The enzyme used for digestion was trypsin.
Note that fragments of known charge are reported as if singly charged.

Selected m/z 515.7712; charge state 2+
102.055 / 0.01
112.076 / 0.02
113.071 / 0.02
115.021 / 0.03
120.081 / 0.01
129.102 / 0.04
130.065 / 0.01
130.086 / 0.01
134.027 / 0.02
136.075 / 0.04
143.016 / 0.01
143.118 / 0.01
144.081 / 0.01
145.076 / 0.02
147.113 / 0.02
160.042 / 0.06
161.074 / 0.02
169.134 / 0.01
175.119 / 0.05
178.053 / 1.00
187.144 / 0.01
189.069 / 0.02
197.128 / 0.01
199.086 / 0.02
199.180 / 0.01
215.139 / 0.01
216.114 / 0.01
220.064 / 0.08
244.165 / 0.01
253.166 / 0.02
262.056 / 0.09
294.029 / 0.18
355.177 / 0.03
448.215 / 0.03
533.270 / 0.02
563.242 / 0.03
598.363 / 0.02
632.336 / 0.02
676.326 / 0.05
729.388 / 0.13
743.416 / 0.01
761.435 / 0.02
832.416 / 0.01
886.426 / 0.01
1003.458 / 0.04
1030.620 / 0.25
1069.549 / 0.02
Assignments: [(729.39, "y6"), (175.12, "y1"), (533.27, "y4"), (189.07, "b2"), (161.07, "a2"), (632.34, "y5"), (102.06, "immonium E")]
Peptide candidates: {"GMLPVQTER": 0.90}
Mods: none
Chemical formula: C43H75N13O14S
Calculated monoisotopic mass: 1029.5277 Da
Error: +0.1 ppm
Residues the ladder does not order: G1-M2, Q6-E8